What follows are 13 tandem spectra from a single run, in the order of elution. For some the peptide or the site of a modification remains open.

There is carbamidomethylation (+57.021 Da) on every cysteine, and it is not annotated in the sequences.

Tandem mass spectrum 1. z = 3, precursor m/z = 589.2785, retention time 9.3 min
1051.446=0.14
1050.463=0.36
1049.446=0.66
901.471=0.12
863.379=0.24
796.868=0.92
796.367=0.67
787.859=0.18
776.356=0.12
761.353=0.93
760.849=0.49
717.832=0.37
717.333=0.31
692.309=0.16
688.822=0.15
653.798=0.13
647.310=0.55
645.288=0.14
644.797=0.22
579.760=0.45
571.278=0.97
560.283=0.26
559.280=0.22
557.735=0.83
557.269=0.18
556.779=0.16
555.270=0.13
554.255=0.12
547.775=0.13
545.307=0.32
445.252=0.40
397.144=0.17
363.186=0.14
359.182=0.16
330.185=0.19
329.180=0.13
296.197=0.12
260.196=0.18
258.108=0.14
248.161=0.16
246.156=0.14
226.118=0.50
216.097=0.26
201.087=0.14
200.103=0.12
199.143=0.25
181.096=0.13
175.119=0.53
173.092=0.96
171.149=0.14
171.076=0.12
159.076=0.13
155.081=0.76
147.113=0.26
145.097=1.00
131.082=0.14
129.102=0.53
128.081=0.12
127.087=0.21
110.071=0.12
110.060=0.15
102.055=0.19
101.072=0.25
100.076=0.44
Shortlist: unknown
Measured neutral mass: 1764.814 Da

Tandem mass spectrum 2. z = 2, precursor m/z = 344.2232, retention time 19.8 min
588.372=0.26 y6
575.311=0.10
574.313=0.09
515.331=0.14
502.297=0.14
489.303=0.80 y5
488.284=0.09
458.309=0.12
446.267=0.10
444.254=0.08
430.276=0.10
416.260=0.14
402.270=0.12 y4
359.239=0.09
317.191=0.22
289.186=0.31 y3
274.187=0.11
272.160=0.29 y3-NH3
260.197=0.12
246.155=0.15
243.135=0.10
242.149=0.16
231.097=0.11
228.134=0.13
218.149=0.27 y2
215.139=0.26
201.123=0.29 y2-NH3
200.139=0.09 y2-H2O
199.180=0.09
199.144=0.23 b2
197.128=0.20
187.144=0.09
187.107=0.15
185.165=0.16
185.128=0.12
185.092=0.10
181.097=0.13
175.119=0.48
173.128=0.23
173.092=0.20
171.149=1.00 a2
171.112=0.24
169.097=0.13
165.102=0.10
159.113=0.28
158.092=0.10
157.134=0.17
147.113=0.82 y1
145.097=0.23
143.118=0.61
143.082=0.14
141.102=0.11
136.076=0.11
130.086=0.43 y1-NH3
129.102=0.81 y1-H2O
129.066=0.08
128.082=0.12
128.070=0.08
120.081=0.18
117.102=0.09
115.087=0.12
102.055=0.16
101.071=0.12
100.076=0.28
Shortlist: {"VVSIAAK": 0.98}
Precursor error: -1.2 ppm; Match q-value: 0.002; Measured neutral mass: 686.432 Da

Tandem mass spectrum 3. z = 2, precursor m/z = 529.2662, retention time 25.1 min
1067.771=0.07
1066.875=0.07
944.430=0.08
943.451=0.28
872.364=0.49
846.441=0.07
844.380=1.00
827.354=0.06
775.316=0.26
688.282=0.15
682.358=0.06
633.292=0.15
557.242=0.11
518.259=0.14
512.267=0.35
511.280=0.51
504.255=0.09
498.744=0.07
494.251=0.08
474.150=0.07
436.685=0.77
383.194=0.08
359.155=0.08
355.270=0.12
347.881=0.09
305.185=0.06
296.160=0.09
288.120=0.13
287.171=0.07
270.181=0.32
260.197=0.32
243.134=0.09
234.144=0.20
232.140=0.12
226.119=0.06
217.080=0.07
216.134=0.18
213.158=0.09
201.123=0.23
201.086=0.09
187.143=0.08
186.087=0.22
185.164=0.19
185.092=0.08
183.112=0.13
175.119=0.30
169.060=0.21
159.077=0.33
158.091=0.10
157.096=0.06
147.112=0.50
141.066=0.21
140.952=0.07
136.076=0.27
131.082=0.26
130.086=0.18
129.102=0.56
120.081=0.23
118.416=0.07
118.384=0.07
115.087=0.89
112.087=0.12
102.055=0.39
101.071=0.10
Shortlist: not identified
Measured neutral mass: 1056.518 Da

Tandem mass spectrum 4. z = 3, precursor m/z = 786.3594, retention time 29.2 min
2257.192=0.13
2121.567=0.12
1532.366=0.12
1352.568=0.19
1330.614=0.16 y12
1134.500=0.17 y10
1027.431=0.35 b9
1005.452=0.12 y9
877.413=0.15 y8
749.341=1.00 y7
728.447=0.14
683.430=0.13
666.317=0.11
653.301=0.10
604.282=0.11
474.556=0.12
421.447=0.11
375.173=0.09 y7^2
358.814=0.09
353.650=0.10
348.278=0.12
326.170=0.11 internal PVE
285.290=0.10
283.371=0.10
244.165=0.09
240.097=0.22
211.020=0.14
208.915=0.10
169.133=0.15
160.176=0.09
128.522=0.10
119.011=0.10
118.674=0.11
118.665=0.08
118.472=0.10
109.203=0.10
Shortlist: {"DRPEQDQGTPVEQQPSSDTSR": 0.90}
Precursor error: +1.5 ppm; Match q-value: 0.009; Measured neutral mass: 2356.056 Da

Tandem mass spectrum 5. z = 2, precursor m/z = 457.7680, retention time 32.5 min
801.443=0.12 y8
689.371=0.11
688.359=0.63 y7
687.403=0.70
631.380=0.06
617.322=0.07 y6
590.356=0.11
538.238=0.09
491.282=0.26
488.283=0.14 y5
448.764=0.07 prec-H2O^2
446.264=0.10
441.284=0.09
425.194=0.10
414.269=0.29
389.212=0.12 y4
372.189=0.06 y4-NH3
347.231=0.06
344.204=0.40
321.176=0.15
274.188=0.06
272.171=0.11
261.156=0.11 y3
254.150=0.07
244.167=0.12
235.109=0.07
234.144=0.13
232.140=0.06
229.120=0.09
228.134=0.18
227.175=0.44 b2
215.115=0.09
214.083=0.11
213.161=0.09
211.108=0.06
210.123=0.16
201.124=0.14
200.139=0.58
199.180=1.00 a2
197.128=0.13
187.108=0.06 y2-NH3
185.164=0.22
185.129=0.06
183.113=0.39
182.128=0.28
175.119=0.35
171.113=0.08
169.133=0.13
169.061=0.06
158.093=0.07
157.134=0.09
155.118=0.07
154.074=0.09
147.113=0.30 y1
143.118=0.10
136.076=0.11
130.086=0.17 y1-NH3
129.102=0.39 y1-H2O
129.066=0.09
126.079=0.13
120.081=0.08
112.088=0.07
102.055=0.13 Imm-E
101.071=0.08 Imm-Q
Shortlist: {"LLAEVQGGK": 0.99}
Precursor error: -2.0 ppm; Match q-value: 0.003; Measured neutral mass: 913.521 Da

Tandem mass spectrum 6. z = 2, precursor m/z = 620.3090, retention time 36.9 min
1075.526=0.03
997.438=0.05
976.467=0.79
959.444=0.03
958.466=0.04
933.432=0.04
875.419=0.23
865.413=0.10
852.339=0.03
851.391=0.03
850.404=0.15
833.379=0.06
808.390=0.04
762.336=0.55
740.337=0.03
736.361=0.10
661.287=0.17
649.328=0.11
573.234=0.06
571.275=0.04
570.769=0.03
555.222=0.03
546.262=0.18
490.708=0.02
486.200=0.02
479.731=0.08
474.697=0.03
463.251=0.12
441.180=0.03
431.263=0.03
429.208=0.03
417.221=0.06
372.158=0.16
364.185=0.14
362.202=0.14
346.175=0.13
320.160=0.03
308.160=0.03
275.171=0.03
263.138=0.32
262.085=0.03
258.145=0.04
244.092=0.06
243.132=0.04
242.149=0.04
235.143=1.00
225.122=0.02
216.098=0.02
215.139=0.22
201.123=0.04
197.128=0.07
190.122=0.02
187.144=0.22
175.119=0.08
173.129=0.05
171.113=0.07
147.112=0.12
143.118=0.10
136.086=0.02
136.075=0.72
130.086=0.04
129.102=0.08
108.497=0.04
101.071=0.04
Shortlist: not identified
Measured neutral mass: 1238.603 Da
Part of the spectrum fits: ELM(+15.99)NSWTSQK (2+), giving y1 147.112, b2 243.132, y2 275.171, y3 362.202, y4 463.251, y5 649.328, y6 736.361, y7 850.404, y8 997.438

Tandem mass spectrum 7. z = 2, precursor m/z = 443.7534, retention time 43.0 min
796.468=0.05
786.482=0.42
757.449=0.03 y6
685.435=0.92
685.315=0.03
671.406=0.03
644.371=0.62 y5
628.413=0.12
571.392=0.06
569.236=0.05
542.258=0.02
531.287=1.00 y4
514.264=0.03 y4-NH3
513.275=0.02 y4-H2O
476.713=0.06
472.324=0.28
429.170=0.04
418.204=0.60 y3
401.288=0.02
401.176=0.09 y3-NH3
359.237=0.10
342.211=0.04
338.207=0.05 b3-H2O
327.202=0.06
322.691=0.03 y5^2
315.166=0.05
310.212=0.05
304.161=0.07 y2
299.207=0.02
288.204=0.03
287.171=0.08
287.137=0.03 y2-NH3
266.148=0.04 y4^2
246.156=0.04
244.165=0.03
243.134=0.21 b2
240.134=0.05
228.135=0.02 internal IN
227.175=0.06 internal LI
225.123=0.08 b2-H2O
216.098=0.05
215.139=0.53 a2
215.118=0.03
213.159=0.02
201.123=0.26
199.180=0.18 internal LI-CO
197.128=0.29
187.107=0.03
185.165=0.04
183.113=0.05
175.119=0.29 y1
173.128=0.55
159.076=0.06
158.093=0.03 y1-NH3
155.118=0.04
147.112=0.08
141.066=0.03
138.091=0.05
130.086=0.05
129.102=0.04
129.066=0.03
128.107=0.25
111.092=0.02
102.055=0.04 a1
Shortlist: {"ELIINER": 0.95}
Precursor error: +0.3 ppm; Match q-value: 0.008; Measured neutral mass: 885.492 Da
Likely interfering peptide: VTGGVILAR (2+), giving b2 201.123, y2 246.156, b4 315.166, y3 359.237, y4 472.324, y5 571.392, y6 628.413, y7 685.435, y8 786.482

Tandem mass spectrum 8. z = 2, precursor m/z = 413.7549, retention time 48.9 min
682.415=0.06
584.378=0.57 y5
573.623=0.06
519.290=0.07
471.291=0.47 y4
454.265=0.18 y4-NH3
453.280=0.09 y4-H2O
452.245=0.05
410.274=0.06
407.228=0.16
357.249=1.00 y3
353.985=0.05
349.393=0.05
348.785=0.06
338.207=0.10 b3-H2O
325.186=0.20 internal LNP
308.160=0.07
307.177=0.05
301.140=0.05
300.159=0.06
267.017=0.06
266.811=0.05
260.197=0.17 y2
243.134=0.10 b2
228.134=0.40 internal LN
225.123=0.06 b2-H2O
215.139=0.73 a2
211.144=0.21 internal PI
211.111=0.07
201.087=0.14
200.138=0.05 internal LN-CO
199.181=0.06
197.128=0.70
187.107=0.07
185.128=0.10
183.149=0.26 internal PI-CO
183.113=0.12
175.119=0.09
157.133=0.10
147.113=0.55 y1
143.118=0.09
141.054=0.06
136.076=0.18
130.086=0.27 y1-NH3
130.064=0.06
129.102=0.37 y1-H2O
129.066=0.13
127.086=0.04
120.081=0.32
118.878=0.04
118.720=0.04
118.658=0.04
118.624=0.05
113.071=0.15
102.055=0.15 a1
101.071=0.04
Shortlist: {"EILNPIK": 0.95}
Precursor error: -0.9 ppm; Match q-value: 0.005; Measured neutral mass: 825.495 Da

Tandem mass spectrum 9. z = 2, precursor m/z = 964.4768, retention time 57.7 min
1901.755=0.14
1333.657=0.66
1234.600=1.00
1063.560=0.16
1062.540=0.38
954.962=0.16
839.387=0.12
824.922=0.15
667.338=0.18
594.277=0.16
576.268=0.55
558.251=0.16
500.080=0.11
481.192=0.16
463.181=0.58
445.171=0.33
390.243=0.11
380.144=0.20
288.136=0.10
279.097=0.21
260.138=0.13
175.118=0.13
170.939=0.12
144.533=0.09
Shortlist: no confident match
Measured neutral mass: 1926.939 Da

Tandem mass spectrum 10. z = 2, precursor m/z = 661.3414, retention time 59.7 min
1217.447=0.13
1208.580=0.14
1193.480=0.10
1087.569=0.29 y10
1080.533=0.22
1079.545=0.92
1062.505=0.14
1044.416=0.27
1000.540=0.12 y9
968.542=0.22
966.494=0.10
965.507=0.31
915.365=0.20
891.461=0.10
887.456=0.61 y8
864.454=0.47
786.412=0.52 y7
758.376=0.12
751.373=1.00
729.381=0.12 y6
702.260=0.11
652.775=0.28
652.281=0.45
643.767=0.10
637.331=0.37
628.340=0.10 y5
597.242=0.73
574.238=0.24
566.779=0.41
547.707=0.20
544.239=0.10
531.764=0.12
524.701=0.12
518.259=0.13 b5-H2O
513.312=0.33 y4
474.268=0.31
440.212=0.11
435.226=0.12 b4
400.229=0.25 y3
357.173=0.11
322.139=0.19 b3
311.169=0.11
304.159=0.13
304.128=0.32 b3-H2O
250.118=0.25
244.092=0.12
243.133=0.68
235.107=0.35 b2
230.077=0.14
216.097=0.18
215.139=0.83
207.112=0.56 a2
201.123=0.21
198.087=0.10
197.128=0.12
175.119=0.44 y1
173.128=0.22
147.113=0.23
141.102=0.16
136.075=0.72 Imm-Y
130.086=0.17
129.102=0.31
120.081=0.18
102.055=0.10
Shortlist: {"AYSLTGTDLPQR": 0.99}
Precursor error: +0.7 ppm; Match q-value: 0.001; Measured neutral mass: 1320.668 Da
Likely interfering peptide: LENTLNYGLER (2+), giving b2 243.133, y2 304.159, b3 357.173, y4 474.268, y5 637.331, y6 751.373, y7 864.454, y8 965.507, y9 1079.545, y10 1208.580

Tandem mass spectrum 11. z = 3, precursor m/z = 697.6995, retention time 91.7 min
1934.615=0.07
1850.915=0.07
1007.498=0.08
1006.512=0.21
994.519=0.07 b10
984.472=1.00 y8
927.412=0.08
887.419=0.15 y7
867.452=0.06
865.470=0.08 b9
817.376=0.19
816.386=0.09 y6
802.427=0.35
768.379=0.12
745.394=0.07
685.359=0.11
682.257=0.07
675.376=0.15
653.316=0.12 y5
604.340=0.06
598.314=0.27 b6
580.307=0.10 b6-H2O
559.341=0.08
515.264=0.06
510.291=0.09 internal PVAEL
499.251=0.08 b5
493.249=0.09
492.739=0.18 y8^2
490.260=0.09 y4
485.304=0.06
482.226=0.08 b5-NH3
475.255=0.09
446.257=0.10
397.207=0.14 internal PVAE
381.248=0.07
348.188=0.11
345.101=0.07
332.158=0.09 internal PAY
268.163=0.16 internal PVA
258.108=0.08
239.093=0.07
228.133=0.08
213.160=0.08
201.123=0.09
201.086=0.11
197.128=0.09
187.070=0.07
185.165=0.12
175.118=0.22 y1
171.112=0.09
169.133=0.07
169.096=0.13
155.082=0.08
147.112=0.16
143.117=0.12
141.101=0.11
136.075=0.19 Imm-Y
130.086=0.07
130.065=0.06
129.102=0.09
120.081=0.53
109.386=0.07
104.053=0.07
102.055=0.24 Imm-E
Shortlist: {"QAELGVPVAELPAYYLSDR": 0.99}
Precursor error: +3.9 ppm; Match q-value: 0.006; Measured neutral mass: 2090.077 Da

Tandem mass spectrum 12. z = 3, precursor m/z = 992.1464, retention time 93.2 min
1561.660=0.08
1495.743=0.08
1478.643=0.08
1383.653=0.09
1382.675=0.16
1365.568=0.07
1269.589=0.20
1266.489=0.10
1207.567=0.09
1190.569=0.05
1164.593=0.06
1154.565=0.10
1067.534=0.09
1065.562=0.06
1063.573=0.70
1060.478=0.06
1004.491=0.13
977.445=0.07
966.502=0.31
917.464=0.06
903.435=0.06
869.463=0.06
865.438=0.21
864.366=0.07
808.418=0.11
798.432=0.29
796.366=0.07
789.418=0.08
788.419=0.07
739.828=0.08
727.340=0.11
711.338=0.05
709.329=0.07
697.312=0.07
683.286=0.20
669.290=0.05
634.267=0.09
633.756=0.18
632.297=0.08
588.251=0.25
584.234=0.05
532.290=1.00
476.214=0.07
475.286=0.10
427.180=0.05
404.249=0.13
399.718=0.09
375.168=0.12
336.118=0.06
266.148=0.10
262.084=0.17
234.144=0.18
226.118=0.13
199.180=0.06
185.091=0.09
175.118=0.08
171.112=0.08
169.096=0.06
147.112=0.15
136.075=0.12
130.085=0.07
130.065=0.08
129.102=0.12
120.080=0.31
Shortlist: unknown
Measured neutral mass: 2973.417 Da

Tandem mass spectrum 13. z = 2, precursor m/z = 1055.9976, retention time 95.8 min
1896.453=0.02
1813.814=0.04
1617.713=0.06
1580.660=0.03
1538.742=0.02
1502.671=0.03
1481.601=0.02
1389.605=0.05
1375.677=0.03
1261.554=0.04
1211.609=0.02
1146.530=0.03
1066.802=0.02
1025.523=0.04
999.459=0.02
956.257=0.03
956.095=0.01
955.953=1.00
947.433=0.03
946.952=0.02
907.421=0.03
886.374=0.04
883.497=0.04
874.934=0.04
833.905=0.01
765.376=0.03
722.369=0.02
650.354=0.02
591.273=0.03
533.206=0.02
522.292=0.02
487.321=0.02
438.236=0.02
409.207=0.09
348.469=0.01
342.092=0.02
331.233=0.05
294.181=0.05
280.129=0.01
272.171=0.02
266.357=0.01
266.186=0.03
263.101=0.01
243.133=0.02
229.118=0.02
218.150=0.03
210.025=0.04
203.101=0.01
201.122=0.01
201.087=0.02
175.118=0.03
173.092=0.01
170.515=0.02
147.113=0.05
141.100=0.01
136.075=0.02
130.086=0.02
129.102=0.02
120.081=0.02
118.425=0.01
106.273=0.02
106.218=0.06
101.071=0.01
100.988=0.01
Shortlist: none found
Measured neutral mass: 2109.981 Da

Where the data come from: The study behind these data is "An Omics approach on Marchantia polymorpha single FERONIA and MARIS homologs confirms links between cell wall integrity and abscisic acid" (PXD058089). The analysed material came from Marchantia polymorpha. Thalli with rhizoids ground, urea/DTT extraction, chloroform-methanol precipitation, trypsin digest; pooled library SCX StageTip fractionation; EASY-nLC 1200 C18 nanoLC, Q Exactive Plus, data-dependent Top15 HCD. Conditions of this sample: run type: fraction series; material: thallus with rhizoids; pooled conditions: Tak-1, Tak-2, Mpfer-1, Mpmri-1; extract: strong cation exchange fractionation; fraction: SCX fraction 5. Proteolysis was carried out with trypsin. The spectra come from Q Exactive Plus, and fragmentation was by HCD.